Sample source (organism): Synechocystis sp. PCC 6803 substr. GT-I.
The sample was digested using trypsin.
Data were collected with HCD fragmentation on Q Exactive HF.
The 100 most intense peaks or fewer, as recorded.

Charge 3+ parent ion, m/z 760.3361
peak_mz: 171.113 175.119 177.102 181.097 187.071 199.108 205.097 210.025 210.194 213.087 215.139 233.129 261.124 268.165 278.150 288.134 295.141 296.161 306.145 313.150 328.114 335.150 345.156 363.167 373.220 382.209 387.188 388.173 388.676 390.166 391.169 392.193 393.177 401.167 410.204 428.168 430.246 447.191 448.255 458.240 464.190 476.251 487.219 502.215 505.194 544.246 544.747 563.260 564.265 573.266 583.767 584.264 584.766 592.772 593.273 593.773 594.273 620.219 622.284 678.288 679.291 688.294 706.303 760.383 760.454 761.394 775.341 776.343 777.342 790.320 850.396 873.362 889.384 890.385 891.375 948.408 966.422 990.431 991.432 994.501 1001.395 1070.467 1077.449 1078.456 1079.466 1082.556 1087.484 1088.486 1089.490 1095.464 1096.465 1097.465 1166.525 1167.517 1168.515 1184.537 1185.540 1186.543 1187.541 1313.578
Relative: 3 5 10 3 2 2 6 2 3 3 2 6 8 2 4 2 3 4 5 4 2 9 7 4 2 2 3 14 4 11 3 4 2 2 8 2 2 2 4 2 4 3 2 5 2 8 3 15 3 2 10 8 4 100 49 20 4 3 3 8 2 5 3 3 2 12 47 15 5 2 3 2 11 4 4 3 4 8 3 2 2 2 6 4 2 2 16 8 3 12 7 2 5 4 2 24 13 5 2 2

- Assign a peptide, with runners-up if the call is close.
  GFTGIDDPYEPPTNPDVEC[Carbamidomethyl]R
P(correct): 0.99

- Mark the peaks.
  [(171.113, "int. GI"), (175.119, "y(1)"), (177.102, "a(2)"), (181.097, "int. PT-18"), (199.108, "int. PT"), (205.097, "b(2)"), (213.087, "int. DP"), (233.129, "int. PY-28"), (261.124, "int. PY"), (278.150, "a(3)"), (288.134, "b(3)-18"), (295.141, "int. PTN-18"), (296.161, "int. PPT"), (306.145, "b(3)"), (313.150, "int. PTN"), (328.114, "int. DDP"), (335.150, "y(2)"), (345.156, "b(4)-18"), (363.167, "b(4)"), (387.188, "int. TGID"), (388.173, "y(6)^2+"), (388.676, "y(6)^2+ 13C"), (390.166, "int. PYE"), (391.169, "int. PYE 13C"), (401.167, "int. GIDD"), (410.204, "int. PPTN"), (448.255, "a(5)"), (458.240, "b(5)-18"), (464.190, "y(3)"), (476.251, "b(5)"), (487.219, "int. PYEP"), (505.194, "int. DPYE"), (544.246, "y(9)^2+"), (544.747, "y(9)^2+ 13C"), (563.260, "y(4)"), (564.265, "y(4) 13C"), (573.266, "b(6)-18"), (583.767, "y(10)-18^2+"), (584.264, "y(10)-18^2+ 13C"), (584.766, "y(10)-18^2+ 13C2"), (592.772, "y(10)^2+"), (593.273, "y(10)^2+ 13C"), (593.773, "y(10)^2+ 13C2"), (594.273, "y(10)^2+ 13C3"), (622.284, "int. PPTNPD"), (678.288, "y(5)"), (679.291, "y(5) 13C"), (688.294, "b(7)-18"), (706.303, "b(7)"), (775.341, "y(6)"), (776.343, "y(6) 13C"), (777.342, "y(6) 13C2"), (889.384, "y(7)"), (890.385, "y(7) 13C"), (948.408, "b(9)-18"), (966.422, "b(9)"), (990.431, "y(8)"), (991.432, "y(8) 13C"), (1070.467, "y(9)-17"), (1077.449, "b(10)-18"), (1078.456, "b(10)-18 13C"), (1079.466, "b(10)-18 13C2"), (1087.484, "y(9)"), (1088.486, "y(9) 13C"), (1089.490, "y(9) 13C2"), (1095.464, "b(10)"), (1096.465, "b(10) 13C"), (1097.465, "b(10) 13C2"), (1166.525, "y(10)-18"), (1184.537, "y(10)"), (1185.540, "y(10) 13C"), (1186.543, "y(10) 13C2"), (1187.541, "y(10) 13C3"), (1313.578, "y(11)")]